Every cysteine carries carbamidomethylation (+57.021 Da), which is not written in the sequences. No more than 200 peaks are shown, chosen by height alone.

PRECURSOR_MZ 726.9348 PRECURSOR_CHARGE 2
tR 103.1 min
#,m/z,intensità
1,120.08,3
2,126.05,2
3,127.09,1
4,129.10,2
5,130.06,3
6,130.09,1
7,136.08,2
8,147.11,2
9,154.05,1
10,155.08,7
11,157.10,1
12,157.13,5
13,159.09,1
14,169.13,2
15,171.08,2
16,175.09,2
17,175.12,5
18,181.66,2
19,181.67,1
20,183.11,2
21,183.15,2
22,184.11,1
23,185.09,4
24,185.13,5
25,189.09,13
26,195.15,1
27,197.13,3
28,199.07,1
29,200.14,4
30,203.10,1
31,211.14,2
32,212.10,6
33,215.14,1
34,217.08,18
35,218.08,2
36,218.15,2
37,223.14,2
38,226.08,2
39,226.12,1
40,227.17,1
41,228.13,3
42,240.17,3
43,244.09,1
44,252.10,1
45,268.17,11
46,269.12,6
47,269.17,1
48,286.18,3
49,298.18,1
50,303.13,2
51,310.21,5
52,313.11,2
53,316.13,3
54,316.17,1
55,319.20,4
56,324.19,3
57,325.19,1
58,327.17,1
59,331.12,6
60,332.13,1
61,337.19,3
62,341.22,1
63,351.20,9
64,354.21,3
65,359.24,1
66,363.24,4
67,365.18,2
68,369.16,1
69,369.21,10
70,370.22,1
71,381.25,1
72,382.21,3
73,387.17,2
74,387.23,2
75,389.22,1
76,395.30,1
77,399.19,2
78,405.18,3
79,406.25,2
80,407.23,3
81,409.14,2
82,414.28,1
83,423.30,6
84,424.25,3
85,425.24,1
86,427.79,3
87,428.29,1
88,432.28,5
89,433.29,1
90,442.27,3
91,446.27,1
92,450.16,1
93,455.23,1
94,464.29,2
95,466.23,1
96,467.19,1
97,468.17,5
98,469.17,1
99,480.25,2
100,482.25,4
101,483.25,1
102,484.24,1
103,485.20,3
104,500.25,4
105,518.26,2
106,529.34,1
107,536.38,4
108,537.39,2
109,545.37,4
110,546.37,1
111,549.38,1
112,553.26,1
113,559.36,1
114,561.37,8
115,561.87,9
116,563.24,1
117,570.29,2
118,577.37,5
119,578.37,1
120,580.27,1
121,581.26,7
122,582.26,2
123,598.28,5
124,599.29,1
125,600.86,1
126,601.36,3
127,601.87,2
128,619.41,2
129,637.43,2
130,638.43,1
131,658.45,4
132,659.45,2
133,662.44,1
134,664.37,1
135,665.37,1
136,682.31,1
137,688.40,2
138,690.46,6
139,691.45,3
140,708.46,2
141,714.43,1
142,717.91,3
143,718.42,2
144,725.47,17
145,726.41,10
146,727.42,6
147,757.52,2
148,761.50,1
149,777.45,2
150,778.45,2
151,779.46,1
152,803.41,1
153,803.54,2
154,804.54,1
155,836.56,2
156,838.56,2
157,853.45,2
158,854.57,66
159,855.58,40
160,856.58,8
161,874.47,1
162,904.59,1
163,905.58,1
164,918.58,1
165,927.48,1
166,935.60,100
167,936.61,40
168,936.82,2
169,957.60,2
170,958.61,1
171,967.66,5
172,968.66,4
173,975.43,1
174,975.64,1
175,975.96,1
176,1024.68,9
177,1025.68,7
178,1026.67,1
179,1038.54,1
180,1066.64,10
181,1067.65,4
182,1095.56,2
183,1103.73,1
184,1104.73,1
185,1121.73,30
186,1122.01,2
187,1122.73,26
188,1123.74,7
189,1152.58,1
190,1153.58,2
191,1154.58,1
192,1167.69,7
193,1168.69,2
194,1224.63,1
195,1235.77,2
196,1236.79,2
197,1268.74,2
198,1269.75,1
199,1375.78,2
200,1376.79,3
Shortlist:
1) SENPGLPVLLLTAK picked at isotope +1 (highly likely)
Mods: none | Formula: C66H114N16O20 | Calculated mass: 1450.8395 Da | Explained intensity: 47% | Precursor neutral mass: 1451.855 Da (M+1 peak)
Annotated peaks:
129.10: y1-H2O
130.09: y1-NH3
147.11: y1
189.09: a2
199.07: b2-H2O
200.14: y2-H2O
217.08: b2
218.08: b2 13C
218.15: y2
268.17: int PGL
269.12: int NPG
269.17: int PGL 13C
286.18: int LTA
303.13: a3
310.21: int LPV
313.11: b3-H2O
319.20: y3
331.12: b3
332.13: b3 13C
382.21: int NPGL
423.30: int LPVL
427.79: y8²⁺
428.29: y8²⁺ 13C
432.28: y4
433.29: y4 13C
464.29: int PGLPV
467.19: b5-H2O
468.17: b5-NH3
469.17: b5-NH3 13C
485.20: b5
536.38: int PVLLL
537.39: int PVLLL 13C
545.37: y5
546.37: y5 13C
561.37: y11²⁺
561.87: y11²⁺ 13C
570.29: a6
577.37: int PGLPVL
578.37: int PGLPVL 13C
580.27: b6-H2O
581.26: b6-NH3
582.26: b6-NH3 13C
598.28: b6
599.29: b6 13C
637.43: int PVLLLT
638.43: int PVLLLT 13C
658.45: y6
659.45: y6 13C
717.91: prec-NH3²⁺
718.42: prec-NH3²⁺ 13C
757.52: y7
836.56: y8-H2O
854.57: y8
855.58: y8 13C
856.58: y8 13C2
967.66: y9
968.66: y9 13C
1024.68: y10
1025.68: y10 13C
1026.67: y10 13C2
1103.73: y11-H2O
1104.73: y11-H2O 13C
1121.73: y11
1122.73: y11 13C
1123.74: y11 13C2
1235.77: y12
Another precursor seems to contribute: GGLADCVLALGFEK (2+), giving b3 228.13, y4 480.25, y6 664.37, y7 777.45

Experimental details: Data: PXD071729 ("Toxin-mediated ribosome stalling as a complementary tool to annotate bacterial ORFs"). In terms of species, the sample is from Mycobacterium tuberculosis H37Rv. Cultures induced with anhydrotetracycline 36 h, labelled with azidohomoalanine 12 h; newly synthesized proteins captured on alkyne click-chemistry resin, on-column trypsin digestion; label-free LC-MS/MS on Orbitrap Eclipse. Protease: trypsin. Instrument of acquisition: Orbitrap Eclipse.